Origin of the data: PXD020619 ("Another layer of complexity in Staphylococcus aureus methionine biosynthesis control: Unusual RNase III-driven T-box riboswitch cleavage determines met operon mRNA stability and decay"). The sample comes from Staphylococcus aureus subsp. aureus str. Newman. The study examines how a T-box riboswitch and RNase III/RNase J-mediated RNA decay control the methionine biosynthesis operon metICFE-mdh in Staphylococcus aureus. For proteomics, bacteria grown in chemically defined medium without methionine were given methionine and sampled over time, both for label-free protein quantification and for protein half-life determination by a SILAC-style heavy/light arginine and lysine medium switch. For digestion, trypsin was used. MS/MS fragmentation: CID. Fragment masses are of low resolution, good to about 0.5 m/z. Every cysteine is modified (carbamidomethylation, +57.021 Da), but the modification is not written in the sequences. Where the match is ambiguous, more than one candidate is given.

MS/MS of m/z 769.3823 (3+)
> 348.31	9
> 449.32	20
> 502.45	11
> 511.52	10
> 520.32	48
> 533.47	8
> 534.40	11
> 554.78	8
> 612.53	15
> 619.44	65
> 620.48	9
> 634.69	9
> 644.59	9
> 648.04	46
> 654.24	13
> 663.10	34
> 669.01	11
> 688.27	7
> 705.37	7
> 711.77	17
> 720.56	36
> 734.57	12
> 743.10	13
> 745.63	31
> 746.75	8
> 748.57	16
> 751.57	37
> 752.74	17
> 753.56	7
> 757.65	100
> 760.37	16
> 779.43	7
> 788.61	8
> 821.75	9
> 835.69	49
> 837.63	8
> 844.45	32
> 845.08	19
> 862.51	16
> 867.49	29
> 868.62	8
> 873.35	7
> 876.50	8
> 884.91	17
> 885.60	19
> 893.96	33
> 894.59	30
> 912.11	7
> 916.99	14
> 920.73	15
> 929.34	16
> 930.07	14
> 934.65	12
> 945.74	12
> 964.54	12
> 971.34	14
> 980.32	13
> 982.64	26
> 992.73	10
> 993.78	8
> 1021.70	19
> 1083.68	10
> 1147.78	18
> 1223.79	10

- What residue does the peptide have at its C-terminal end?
  The residue is arginine (R).

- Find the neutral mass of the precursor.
  The calculation (m/z − 1.00728) × 3 returns 2305.125 Da.

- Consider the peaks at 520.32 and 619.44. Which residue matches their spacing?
  For a gap of 99.12, the match is valine (V), with residue mass 99.07.

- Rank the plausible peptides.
  VIAHLPNFESDTDTFVATYR(+10)
Confidence: near certain, 99%

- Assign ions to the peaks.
  348.31: y2; 449.32: y3; 502.45: y4-H2O or b9-H2O++; 511.52: b9++; 520.32: y4; 534.40: b5; 554.78: b10++; 612.53: b11++; 619.44: y5; 620.48: y5 M+1; 663.10: b12++; 720.56: b13++; 745.63: b7; 746.75: b7 M+1; 748.57: y6-H2O; 835.69: b15-H2O++; 844.45: b15++; 867.49: y7; 868.62: y7 M+1; 893.96: b16++; 920.73: b17-H2O++; 964.54: y8-H2O; 980.32: b18++; 982.64: y8; 1021.70: b9; 1083.68: y9; 1223.79: b11

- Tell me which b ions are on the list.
  b5, b7, b9, b10, b11, b12, b13, b15, b16 and b18.

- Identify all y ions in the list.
  y2, y3, y4, y5, y7, y8 and y9.

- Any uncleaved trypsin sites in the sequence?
  No, none.

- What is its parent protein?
  Uncharacterized protein (NWMN_0647, A0A0H3K6N5), residues 41 to 60.